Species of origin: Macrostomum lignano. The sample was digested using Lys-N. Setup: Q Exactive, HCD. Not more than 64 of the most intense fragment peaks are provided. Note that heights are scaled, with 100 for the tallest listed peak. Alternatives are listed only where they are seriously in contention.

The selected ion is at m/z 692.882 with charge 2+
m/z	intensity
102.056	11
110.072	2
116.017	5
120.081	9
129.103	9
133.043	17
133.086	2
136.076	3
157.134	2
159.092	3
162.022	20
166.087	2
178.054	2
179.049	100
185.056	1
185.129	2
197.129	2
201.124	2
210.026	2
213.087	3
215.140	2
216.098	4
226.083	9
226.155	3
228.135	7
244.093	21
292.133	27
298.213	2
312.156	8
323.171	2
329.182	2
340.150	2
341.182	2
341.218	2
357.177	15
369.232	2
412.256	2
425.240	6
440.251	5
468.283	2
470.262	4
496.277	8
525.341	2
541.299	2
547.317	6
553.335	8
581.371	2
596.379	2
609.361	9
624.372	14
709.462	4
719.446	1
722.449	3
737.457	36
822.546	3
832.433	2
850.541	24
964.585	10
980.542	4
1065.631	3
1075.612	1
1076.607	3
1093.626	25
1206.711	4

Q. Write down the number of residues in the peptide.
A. 12 residues.

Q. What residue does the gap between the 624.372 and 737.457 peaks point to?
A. Gap of 113.085 observed, consistent with residue mass 113.084 for leucine or isoleucine (L/I).

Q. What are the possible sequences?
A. KPDVLALINEIC[+57.0215]
Posterior probability: 0.99

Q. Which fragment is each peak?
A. imm E = 102.056, imm C(cam) = 133.043, internal-LA-CO = 157.134, y1 = 179.049, internal-LA = 185.129, internal-PD = 213.087, internal-NE-CO = 216.098, internal-NE-H2O = 226.083, b2 = 226.155, internal-IN = 228.135, internal-NE = 244.093, y2 = 292.133, internal-LAL = 298.213, internal-PDV = 312.156, b3-H2O = 323.171, b3 = 341.182, internal-LIN = 341.218, internal-INE = 357.177, b7^2 = 369.232, a4 = 412.256, internal-PDVL = 425.240, b4 = 440.251, internal-LINE = 470.262, internal-PDVLA = 496.277, a5 = 525.341, b10^2 = 547.317, b5 = 553.335, a6 = 596.379, internal-PDVLAL = 609.361, b6 = 624.372, a7 = 709.462, b7-H2O = 719.446, b7 = 737.457, a8 = 822.546, b8 = 850.541, b9 = 964.585, a10 = 1065.631, b10-H2O = 1075.612, b10-NH3 = 1076.607, b10 = 1093.626, b11 = 1206.711

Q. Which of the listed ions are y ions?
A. y1 and y2.

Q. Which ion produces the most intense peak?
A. Ion: y1. m/z: 179.049. Corresponds to the last residue (C), charge 1+.

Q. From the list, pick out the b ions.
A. b2, b3, b4, b5, b6, b7, b8, b9, b10 and b11.